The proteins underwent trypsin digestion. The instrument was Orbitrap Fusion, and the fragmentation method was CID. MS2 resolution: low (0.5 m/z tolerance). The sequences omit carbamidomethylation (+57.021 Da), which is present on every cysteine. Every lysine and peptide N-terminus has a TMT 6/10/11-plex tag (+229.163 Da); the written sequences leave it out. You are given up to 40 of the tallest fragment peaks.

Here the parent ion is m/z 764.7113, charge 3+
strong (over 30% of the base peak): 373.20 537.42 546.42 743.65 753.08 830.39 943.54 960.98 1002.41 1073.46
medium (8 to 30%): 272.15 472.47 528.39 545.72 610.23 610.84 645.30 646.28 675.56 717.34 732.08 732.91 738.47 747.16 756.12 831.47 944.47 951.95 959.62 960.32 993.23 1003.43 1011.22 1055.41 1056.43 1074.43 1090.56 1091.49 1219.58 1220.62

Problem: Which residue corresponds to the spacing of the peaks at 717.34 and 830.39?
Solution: The match is leucine or isoleucine (L/I): gap 113.05, residue mass 113.08.

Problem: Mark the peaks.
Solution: 272.15 y2 +PR, 373.20 y3 +T, 645.30 y6 +GNT, 1073.46 y10, 537.42 y10++, 675.56 y12++ +M[Oxidation]E, 732.08 y13++ +L, 646.28 b4, 717.34 b5 +A, 830.39 b6 +L, 943.54 b7 +L, 472.47 b7++, 1090.56 b8 +M[Oxidation], 1219.58 b9 +E, 610.23 b9++, 960.32 b16++, 1011.22 b17++ +T, 1055.41 y10-H2O, 1056.43 y10-NH3, 528.39 y10-H2O++, 831.47 b6 isotope, 944.47 b7 isotope, 1074.43 y10 isotope, 1091.49 b8 isotope, 1220.62 b9 isotope

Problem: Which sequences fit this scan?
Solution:
1) TVSEALLM[Oxidation]EPTDDGNTTPR (confidence 99%)

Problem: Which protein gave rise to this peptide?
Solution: SPARC-like protein 1 (SPARCL1, Q14515), residues 315 to 333.

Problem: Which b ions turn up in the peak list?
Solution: b4, b5, b6, b7, b8, b9, b16 and b17.

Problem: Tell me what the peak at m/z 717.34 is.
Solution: You are looking at b5 at m/z 717.34, which corresponds to the first 5 residues (TVSEA), charge 1+.